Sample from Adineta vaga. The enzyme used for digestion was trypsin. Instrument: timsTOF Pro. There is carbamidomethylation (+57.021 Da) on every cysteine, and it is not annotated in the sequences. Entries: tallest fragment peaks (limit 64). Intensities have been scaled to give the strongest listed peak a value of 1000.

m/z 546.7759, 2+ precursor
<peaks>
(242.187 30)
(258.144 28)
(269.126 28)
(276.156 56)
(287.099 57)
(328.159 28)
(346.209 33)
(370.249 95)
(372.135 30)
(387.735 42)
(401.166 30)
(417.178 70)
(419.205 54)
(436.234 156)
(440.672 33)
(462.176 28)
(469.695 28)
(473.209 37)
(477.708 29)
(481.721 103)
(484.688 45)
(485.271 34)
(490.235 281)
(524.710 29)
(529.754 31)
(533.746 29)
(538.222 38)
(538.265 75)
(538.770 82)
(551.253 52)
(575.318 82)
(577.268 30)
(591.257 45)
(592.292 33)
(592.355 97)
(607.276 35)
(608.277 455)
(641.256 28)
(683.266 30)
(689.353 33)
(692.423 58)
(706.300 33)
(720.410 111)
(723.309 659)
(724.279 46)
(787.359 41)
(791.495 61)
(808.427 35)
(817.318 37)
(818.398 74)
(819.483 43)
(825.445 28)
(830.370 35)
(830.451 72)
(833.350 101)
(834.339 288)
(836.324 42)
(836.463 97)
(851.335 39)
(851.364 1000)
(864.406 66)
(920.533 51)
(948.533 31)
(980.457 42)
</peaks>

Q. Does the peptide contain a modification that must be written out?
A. No, none to report.

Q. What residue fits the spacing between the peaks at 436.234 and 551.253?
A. With a residue mass of 115.027, aspartate (D) matches the gap of 115.019.

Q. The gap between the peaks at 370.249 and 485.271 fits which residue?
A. Difference 115.022, in line with aspartate (D) (residue mass 115.027).

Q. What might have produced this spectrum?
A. LKQDGDNFR [99%]

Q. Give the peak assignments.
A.
m/z 436.234: y3
m/z 551.253: y4
m/z 608.277: y5
m/z 723.309: y6
m/z 851.364: y7
m/z 490.235: y8 2+
m/z 242.187: b2
m/z 370.249: b3
m/z 485.271: b4
m/z 419.205: y3-NH3
m/z 591.257: y5-NH3
m/z 833.350: y7-H2O
m/z 834.339: y7-NH3
m/z 417.178: y7-H2O 2+
m/z 481.721: y8-NH3 2+
m/z 538.265: prec-NH3 2+
m/z 287.099: internal GDN
m/z 538.770: prec-NH3 2+ isotope

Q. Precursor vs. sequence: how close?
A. Calculation gives m/z 546.7753, hence an error of +1.2 ppm.

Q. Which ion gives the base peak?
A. At m/z 851.364 the ion is y7, which denotes the last 7 residues (QDGDNFR), charge 1+.

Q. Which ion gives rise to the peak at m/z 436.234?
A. The peak at m/z 436.234 is assigned to y3, which represents the last 3 residues (NFR), charge 1+.